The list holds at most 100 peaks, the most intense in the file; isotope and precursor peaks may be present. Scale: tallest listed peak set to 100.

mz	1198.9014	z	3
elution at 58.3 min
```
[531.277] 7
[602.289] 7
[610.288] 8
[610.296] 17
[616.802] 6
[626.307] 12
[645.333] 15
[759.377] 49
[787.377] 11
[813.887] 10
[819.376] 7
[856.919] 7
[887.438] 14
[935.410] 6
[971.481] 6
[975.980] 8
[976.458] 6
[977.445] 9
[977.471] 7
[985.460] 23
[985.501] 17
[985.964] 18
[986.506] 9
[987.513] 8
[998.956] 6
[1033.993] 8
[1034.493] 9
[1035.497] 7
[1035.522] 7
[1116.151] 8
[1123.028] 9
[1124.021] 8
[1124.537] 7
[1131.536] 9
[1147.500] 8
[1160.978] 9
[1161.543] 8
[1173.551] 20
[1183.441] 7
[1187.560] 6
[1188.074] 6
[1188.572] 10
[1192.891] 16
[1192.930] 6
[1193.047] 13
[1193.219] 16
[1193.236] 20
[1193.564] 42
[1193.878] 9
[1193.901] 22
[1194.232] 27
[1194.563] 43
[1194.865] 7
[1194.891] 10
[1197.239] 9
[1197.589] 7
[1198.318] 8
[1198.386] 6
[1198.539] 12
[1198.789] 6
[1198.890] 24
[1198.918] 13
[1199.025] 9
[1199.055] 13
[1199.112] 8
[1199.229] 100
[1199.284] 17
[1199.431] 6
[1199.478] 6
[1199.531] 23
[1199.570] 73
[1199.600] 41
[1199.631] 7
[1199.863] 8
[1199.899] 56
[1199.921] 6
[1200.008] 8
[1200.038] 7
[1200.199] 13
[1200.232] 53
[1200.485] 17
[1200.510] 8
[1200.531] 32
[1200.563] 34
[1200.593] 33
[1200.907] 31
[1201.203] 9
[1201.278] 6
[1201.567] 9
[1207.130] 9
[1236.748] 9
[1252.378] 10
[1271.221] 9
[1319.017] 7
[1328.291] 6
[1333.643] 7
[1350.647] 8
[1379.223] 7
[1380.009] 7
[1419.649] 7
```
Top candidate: TPEVTC(cam)VVVDVSQDDPEVQFT(fo)WYINNEQVR, 0.35
Observed mass: 3593.682 Da
Ions assigned:
y5: 645.333
y6: 759.377
y8: 1035.522
y10: 1350.647
y15++: 975.980
b7: 787.377
b9: 985.501
p-H2O+++: 1192.891
b9 13C: 986.506
b9 13C2: 987.513
p-H2O+++ 13C: 1193.219

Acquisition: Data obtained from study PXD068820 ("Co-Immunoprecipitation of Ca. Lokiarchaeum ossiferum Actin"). Organism of origin: Candidatus Lokiarchaeum ossiferum. Experimental condition: material: formaldehyde-crosslinked cell lysate; treatment: anti-Lokiactin antibody pull-down; extract: immunoprecipitation, on-bead digest. The peptides result from digestion with trypsin. Acquisition was done on timsTOF HT.